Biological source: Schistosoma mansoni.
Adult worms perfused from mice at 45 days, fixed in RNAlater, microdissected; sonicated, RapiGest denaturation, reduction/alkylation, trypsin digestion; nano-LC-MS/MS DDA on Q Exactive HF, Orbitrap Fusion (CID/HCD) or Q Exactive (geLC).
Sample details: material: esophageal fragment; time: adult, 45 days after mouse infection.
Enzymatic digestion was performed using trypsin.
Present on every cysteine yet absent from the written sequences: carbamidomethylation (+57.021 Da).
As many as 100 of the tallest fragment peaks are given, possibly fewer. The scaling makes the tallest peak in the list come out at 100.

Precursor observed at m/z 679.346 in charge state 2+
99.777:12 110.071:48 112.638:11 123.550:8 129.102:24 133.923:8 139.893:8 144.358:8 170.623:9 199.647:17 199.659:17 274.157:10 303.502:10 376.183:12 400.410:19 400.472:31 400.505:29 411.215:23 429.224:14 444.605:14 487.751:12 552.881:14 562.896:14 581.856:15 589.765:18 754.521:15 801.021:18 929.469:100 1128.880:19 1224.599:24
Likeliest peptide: KYHPDVNKNDK (uncertain)
Fragment ions: 110.07 (imm(H)); 129.10 (y1-H2O); 274.16 (b2-H2O); 376.18 (y3); 411.22 (b3-H2O); 429.22 (b3); 929.47 (y8)